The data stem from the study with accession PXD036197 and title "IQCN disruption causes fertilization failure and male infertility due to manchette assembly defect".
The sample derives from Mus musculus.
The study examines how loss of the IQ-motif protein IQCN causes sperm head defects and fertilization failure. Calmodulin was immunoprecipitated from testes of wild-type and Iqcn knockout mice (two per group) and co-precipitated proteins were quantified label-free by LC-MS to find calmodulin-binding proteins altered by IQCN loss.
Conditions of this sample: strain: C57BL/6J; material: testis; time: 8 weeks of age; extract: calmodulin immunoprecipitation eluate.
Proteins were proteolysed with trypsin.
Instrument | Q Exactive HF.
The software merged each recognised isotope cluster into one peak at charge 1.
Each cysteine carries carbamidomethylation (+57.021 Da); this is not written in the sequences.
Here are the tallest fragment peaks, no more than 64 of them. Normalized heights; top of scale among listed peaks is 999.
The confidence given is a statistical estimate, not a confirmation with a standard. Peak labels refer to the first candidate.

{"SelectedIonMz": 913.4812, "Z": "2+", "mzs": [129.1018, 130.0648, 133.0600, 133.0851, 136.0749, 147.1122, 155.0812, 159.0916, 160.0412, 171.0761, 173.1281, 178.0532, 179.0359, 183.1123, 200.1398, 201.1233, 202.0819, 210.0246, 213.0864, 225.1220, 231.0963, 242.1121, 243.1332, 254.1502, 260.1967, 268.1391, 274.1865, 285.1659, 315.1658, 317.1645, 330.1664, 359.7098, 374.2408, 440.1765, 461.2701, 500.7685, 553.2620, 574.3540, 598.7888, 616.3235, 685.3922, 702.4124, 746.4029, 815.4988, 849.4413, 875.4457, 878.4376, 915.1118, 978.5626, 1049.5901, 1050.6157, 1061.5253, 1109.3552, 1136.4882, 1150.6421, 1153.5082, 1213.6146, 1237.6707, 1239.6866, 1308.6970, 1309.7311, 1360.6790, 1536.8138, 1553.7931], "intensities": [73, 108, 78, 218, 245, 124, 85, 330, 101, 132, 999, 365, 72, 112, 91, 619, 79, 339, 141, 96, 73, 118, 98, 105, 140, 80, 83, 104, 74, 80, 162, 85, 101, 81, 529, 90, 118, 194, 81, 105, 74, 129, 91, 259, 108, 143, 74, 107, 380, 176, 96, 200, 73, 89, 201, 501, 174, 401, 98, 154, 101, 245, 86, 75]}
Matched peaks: y1 (147.1122); y2 (260.1967); y3 (374.2408); y4 (461.2701); y5 (574.3540); y6 (702.4124); y7 (815.4988); y8 (978.5626); y9 (1049.5901); y10 (1150.6421); y11 (1237.6707); y12 (1308.6970); b2 (201.1233); b3 (330.1664); y1-H2O (129.1018); y6-NH3 (685.3922); b2-H2O (183.1123); a2 (173.1281); internal SN (202.0819); internal ET-H2O (213.0864); internal LE-H2O (225.1220); internal ET (231.0963); internal LE (243.1332); internal ISN (315.1658); imm Y (136.0749)
What it could be:
1. SLETSASTAYLQISNLK - 99%
Mods: none | Elemental formula: C79H132N20O29 | Precursor mass error: +0.5 ppm | Cleavages seen: 14 of 16 | From protein: MRP5 (Ighv9-4, Q925S1) | Residues: 73-89 | Organism: Mus musculus | Specificity: one end was not made by the enzyme